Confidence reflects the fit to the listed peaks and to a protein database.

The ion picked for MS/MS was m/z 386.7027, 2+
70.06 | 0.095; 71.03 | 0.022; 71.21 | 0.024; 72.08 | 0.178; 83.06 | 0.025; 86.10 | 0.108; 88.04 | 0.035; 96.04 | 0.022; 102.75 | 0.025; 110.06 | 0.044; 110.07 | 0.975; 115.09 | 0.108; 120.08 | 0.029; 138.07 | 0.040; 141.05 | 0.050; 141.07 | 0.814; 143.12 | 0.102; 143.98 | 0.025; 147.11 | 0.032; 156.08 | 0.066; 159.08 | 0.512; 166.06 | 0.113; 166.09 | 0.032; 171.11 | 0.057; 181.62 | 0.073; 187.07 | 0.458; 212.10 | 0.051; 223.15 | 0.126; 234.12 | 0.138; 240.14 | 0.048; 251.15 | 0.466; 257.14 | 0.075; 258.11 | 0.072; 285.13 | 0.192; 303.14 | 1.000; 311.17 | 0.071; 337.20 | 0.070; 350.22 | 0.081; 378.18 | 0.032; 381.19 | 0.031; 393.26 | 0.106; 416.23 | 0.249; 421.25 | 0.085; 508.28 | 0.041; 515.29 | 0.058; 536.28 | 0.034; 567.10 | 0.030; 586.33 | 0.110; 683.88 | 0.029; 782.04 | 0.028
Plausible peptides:
1. ADAVLHF (98%)
Chemical formula: C36H53N9O10 | Mass error: -0.9 ppm | Share of listed intensity explained: 68% | Backbone bonds with an ion: 5 of 6 | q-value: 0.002 | Observed mass: 771.391 Da | Order taken from the database: A1-D2
Fragment assignments:
- y1, 166.09
- y2, 303.14
- y3, 416.23
- y4, 515.29
- y5, 586.33
- b2, 187.07
- b3, 258.11
- y2-18, 285.13
- a2, 159.08
- int. AV-28, 143.12
- int. AV, 171.11
- int. LH-28, 223.15
- int. LH, 251.15
- int. VLH, 350.22
- int. AVLH, 421.25
- Imm-V, 72.08
- Imm-L/I, 86.10
- Imm-D, 88.04
- Imm-H, 110.07
- Imm-F, 120.08

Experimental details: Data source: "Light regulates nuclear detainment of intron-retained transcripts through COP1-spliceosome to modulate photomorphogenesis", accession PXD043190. Sample species: Arabidopsis thaliana. Experimental condition: genotype: DCS2 overexpression (YFP tag); treatment: immunoprecipitation bait DCS2 (YFP tag). Enzymatic digestion was performed using trypsin. Instrument: Orbitrap Fusion, HCD.